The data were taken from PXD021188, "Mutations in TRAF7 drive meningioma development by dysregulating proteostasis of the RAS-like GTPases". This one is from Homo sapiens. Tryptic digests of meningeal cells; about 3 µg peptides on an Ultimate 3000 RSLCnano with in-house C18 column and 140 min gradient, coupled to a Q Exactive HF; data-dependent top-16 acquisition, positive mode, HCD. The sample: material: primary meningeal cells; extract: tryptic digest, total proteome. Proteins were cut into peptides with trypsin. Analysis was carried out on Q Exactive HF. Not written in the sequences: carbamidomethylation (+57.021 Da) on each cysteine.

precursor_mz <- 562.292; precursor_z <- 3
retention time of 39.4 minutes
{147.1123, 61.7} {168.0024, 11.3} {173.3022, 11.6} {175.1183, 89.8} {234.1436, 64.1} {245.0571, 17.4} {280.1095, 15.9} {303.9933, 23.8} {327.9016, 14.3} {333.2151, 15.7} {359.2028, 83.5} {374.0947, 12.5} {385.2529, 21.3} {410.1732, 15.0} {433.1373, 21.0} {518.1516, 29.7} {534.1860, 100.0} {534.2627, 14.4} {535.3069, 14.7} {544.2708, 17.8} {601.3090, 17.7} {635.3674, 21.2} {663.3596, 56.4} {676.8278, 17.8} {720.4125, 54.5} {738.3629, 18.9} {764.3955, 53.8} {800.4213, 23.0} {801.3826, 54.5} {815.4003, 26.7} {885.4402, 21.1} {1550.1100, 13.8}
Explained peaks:
y1: 147.1123
y2: 234.1436
y3: 333.2151
y6: 738.3629
y7: 885.4402
b4: 535.3069
b5: 663.3596
b6: 800.4213
b10^2: 676.8278
a5: 635.3674
Assignment: RHIQQHFYQNVSK (prob. 0.99)
PTMs: none
Monoisotopic mass: 1683.8594 Da
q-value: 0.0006
Protein: Zinc finger protein 592 (ZNF592, Q92610)
Species: Homo sapiens
Order not shown by the fragments: R1-Q4, Y8-N10